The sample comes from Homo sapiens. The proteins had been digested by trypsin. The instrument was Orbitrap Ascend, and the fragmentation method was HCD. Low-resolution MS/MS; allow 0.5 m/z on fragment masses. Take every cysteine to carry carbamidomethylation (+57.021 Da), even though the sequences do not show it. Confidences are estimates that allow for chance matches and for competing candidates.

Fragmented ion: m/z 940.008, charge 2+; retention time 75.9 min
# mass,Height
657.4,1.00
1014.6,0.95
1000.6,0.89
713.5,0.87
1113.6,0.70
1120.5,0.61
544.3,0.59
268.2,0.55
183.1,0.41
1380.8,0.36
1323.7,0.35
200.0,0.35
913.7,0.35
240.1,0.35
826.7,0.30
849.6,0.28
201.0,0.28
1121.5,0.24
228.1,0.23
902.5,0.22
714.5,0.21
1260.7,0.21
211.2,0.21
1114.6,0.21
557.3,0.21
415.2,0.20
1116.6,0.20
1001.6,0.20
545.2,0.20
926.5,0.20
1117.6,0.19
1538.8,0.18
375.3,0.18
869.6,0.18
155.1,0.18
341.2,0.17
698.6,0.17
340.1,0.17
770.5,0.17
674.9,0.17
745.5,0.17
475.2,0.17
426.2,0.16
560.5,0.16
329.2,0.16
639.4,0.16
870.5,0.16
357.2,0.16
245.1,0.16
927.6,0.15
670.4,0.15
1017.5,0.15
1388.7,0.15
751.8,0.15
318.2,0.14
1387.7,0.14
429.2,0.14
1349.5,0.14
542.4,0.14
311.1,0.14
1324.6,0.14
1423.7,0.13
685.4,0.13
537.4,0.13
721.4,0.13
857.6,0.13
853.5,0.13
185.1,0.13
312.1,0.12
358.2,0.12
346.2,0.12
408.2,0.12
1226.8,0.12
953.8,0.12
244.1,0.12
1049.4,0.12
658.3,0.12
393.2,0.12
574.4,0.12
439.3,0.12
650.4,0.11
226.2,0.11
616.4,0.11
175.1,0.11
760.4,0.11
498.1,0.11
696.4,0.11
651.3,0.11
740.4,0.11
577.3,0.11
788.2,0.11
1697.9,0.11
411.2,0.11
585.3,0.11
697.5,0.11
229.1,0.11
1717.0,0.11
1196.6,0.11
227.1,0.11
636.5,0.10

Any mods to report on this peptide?
Yes. Modification entry: a heavy SILAC label on K15.

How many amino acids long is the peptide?
The peptide is 15 residues long.

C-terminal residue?
K (lysine).

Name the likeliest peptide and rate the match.
NLIDYFVPFLPLEYK(+8) [firm]

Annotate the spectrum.
657.4 = y5, 1014.6 = y8, 1113.6 = y9, 200.0 = a2, 228.1 = b2, 1260.7 = y10, 211.2 = b2-NH3, 1114.6 = y9 M+1, 557.3 = y9++, 1538.8 = y12, 155.1 = y1, 341.2 = b3, 770.5 = y6, 639.4 = y5-H2O, 318.2 = y2, 429.2 = y3-H2O, 1423.7 = y11, 658.3 = y5 M+1, 439.3 = b4-NH3